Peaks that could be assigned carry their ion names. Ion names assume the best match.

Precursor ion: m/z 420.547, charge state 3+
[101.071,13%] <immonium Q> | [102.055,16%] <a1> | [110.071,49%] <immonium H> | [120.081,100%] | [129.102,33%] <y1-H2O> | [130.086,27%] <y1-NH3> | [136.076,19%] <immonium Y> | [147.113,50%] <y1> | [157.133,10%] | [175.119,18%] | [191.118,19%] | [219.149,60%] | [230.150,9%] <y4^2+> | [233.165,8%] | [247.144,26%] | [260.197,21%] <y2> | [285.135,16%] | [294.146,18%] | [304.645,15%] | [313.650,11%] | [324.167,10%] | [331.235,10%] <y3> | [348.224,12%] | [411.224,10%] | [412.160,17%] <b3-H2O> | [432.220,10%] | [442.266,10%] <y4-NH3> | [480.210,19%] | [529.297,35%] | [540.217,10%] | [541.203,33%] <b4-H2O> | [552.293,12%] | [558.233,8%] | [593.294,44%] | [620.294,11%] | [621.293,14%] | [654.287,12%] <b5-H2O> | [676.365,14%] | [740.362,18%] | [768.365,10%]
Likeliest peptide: EYHEIEQAIK - 0.90
Modified residues: none
Elemental formula: C56H86N14O19
Calculated monoisotopic mass: 1258.6194 Da
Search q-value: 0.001
Order not shown by the fragments: E1-E6

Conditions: Protease used: trypsin. Fragmentation technique: HCD.